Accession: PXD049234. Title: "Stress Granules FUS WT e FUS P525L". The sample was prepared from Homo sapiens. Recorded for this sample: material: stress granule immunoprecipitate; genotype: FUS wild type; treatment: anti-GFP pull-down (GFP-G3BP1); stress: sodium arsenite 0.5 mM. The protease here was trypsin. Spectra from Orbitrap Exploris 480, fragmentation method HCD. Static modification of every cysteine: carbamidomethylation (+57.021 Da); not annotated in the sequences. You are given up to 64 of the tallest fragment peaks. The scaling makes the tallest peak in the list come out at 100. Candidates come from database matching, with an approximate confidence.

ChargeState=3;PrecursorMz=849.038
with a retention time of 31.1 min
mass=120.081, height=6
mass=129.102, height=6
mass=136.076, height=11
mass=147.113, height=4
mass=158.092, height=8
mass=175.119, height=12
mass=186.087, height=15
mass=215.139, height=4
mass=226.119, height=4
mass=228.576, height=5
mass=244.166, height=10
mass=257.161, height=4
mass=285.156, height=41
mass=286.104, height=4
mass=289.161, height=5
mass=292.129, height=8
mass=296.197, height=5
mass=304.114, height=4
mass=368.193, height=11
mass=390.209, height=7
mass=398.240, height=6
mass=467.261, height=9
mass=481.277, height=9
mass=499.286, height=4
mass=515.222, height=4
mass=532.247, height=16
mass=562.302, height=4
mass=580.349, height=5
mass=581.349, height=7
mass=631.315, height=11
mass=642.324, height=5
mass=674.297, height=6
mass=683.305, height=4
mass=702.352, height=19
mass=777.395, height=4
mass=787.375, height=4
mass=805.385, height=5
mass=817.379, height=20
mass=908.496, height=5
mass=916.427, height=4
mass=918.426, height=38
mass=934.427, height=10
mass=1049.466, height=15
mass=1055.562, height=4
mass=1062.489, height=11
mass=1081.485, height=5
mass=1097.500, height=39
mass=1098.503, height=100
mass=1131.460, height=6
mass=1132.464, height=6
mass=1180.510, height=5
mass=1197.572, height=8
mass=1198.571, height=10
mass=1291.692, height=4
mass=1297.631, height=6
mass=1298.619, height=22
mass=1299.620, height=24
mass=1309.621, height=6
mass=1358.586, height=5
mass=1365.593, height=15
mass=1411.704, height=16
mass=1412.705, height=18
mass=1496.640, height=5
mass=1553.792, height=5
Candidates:
1) ELVHYYEQTSDMMTDAVNENR (confidence 0.99)
PTMs: none; Formula: C106H161N29O40S2; Theoretical neutral mass: 2544.0897 Da; Explained intensity: 35%; Bond coverage: 13 of 20; Observed mass: 2544.092 Da
Peak assignments: immonium Y = 136.076; y1-NH3 = 158.092; y1 = 175.119; a2 = 215.139; internal TSD-H2O = 286.104; y2 = 289.161; internal TSD = 304.114; y4-NH3 = 515.222; y4 = 532.247; y5 = 631.315; b5 = 642.324; b11-H2O^2 = 674.297; b11^2 = 683.305; y6 = 702.352; a6 = 777.395; b6-H2O = 787.375; b6 = 805.385; y7 = 817.379; b7-H2O = 916.427; y8 = 918.426; b7 = 934.427; y9 = 1049.466; b8 = 1062.489; y10 = 1180.510; b11 = 1365.593; b12 = 1496.640
Looks chimeric with: NAVITVPAYFNDSQR [z=2] - b2 = 186.087; b3 = 285.156; y3 = 390.209; b4 = 398.240; b5 = 499.286; y9 = 1097.500